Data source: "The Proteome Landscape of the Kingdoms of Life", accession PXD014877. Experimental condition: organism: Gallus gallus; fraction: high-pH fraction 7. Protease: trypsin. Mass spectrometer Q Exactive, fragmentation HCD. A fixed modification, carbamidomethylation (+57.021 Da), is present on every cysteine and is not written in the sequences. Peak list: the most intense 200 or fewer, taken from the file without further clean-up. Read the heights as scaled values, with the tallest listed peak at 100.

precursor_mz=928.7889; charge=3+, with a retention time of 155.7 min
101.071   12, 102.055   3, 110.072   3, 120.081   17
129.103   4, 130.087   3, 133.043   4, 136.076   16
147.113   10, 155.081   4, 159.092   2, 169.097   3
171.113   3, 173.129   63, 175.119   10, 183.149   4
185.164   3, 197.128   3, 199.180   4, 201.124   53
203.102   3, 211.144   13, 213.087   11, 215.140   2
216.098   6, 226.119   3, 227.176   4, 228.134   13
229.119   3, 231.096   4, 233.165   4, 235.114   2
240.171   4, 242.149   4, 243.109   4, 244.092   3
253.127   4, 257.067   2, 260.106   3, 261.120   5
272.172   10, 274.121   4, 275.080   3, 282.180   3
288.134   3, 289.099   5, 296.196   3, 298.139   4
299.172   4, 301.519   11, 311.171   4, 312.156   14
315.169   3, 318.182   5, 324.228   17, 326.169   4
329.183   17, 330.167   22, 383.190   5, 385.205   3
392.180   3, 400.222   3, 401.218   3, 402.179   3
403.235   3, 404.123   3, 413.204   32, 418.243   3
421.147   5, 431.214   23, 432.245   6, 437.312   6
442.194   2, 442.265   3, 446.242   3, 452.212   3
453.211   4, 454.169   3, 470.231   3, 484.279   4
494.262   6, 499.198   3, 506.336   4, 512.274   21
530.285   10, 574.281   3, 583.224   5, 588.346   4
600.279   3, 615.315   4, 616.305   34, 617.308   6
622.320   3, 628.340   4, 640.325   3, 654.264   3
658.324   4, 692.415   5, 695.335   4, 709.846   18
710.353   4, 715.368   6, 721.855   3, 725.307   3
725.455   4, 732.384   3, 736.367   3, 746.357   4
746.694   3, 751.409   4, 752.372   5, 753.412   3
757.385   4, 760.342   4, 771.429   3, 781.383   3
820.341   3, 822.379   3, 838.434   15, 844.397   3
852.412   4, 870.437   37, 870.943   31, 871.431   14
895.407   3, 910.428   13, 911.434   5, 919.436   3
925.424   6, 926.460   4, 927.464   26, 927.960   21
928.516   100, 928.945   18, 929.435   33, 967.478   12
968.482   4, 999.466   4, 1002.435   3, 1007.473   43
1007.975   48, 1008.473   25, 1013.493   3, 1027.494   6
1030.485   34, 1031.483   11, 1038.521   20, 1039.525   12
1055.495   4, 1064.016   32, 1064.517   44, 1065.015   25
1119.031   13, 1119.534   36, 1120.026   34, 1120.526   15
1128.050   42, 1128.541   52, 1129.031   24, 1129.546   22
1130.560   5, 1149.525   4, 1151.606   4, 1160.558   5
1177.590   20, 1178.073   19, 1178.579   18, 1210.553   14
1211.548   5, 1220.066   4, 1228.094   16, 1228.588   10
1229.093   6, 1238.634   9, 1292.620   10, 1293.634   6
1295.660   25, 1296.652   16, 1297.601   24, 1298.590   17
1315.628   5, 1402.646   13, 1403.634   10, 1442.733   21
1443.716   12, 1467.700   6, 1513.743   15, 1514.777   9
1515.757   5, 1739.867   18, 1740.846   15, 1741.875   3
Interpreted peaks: 147.113 -> y1, 432.245 -> y4, 588.346 -> y5, 751.409 -> y6, 838.434 -> y7, 967.478 -> y8, 1038.521 -> y9, 1151.606 -> y10, 1238.634 -> y11, 1295.660 -> y12, 1442.733 -> y13, 757.385 -> y14^2, 1739.867 -> y16, 870.437 -> y16^2, 1007.473 -> y18^2, 1064.016 -> y19^2, 1128.050 -> y20^2, 1177.590 -> y21^2, 1228.094 -> y22^2, 1292.620 -> y23^2, 201.124 -> b2, 330.167 -> b3, 431.214 -> b4, 530.285 -> b5, 771.429 -> b7, 129.103 -> y1-18, 130.087 -> y1-17, 159.092 -> y3-18^2, 1055.495 -> y19-17^2, 1119.031 -> y20-18^2, 1119.534 -> y20-17^2, 312.156 -> b3-18, 413.204 -> b4-18, 512.274 -> b5-18, 640.325 -> b6-18, 753.412 -> b7-18, 1027.494 -> b9-18, 173.129 -> a2, 203.102 -> int ET-28, 213.087 -> int ET-18, 228.134 -> int VQ, 231.096 -> int ET, 242.149 -> int QL, 274.121 -> int LC, 275.080 -> int CN, 298.139 -> int PEA, 311.171 -> int TVQ-18, 329.183 -> int TVQ, 402.179 -> int QLC, 442.265 -> int TVQL, 101.071 -> imm Q, 102.055 -> imm E, 120.081 -> imm F, 133.043 -> imm C(cam), 136.076 -> imm Y, 870.943 -> y16^2 13C, 968.482 -> y8 13C, 1007.975 -> y18^2 13C, 1008.473 -> y18^2 13C2, 1039.525 -> y9 13C, 1064.517 -> y19^2 13C, 1065.015 -> y19^2 13C2, 1120.026 -> y20-17^2 13C, 1120.526 -> y20-17^2 13C2, 1228.588 -> y22^2 13C, 1229.093 -> y22^2 13C2, 1296.652 -> y12 13C
Peptide candidates:
#1 SLETVQLCNPEAFGSLAESYRPTSK	secure, 99%
Molecular formula: C120H190N32O42S
Calculated mass: 2783.3436 Da
Error: +0.5 ppm
Explained intensity: 51%
Bonds covered: 19 of 24
Measured neutral mass: 2783.345 Da
Order taken from the database: S1-L2, C8-N9, P10-E11, P22-S24